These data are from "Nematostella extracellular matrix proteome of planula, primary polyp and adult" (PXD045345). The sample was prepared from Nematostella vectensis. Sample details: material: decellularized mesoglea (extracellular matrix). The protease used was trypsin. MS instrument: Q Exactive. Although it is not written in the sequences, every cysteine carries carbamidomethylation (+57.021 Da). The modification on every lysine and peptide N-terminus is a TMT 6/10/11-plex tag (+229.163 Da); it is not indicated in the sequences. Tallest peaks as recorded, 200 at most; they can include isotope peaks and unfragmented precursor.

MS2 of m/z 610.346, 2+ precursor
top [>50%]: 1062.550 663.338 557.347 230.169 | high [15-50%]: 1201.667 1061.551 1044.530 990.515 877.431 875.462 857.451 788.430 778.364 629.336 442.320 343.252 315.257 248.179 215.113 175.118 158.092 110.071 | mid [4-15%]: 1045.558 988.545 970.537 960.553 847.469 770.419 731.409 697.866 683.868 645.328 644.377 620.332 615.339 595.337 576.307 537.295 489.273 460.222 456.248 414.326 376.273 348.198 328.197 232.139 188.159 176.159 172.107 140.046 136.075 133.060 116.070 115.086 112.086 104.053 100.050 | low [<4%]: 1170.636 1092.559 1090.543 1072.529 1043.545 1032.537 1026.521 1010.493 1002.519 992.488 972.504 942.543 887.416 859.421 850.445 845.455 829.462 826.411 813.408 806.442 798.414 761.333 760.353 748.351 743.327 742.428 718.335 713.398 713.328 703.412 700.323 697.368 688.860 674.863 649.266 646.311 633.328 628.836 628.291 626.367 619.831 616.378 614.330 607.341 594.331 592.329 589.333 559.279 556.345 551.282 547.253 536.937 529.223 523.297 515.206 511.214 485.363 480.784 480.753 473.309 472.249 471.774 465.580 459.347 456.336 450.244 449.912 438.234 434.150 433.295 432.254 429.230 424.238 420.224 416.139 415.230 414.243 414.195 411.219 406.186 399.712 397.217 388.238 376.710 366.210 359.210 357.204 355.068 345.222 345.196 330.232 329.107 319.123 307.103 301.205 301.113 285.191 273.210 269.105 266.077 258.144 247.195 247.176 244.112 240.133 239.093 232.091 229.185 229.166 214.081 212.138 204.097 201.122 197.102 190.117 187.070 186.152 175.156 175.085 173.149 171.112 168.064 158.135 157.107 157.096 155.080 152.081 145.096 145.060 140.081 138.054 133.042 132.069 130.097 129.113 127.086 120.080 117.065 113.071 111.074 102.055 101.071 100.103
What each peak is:
175.118,y1 +R
232.139,y2 +G
345.222,y3 +I
432.254,y4 +S
576.307,y6 +GS
663.338,y7 +S
778.364,y8 +D
877.431,y9 +V
343.252,b1 +I
442.320,b2 +V
557.347,b3 +D
644.377,b4 +S
788.430,b6 +GS
875.462,b7 +S
988.545,b8 +I
1045.558,b9 +G
157.107,y1-H2O
158.092,y1-NH3
215.113,y2-NH3
328.197,y3-NH3
414.243,y4-H2O
415.230,y4-NH3
559.279,y6-NH3
645.328,y7-H2O
646.311,y7-NH3
760.353,y8-H2O
761.333,y8-NH3
859.421,y9-H2O
626.367,b4-H2O
770.419,b6-H2O
857.451,b7-H2O
970.537,b8-H2O
315.257,a1
414.326,a2
847.469,a7
960.553,a8
117.065,int. SG-CO
145.060,int. SG
171.112,int. IG
201.122,int. SI
214.081,int. SGS-H2O
232.091,int. SGS
240.133,int. SIG-H2O
258.144,int. SIG
319.123,int. SGSS
112.086,imm(R-NH3)
129.113,imm(R)
230.169,intact tag
Best hit: IVDSGSSIGR - likely
Precursor neutral mass: 1218.677 Da